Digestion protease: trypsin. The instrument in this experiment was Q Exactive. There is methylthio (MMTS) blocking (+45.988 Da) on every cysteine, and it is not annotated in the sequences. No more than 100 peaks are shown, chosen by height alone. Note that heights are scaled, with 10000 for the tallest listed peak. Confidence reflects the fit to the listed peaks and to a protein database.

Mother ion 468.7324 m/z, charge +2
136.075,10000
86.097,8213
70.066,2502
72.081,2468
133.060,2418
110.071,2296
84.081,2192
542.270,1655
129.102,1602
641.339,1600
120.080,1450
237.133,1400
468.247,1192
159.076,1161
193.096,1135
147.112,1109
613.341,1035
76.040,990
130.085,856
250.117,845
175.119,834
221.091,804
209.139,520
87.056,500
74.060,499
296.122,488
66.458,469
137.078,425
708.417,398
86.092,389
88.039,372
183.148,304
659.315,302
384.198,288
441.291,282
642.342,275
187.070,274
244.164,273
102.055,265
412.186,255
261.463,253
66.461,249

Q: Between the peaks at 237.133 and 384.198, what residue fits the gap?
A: Taking the difference yields 147.065, in agreement with phenylalanine (F), residue mass 147.068.

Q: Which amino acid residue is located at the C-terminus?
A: Glycine, G.

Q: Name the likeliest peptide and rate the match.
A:
1. HVFTGVYGG (prob. 99%)

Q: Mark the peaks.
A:
mz,ion
76.04,y1+
133.06,y2+
296.12,y3+
237.13,b2+
384.20,b3+
542.27,b5+
641.34,b6+
209.14,a2+
613.34,a6+
159.08,internal-TG
193.10,internal-YG-CO
221.09,internal-YG
72.08,immonium V
74.06,immonium T
110.07,immonium H
120.08,immonium F
136.08,immonium Y
137.08,immonium Y isotope
642.34,b6+ isotope

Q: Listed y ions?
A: y1, y2 and y3.

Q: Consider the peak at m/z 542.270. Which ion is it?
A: The peak at m/z 542.270 comes from b5+, that is, the first 5 residues (HVFTG), charge 1+.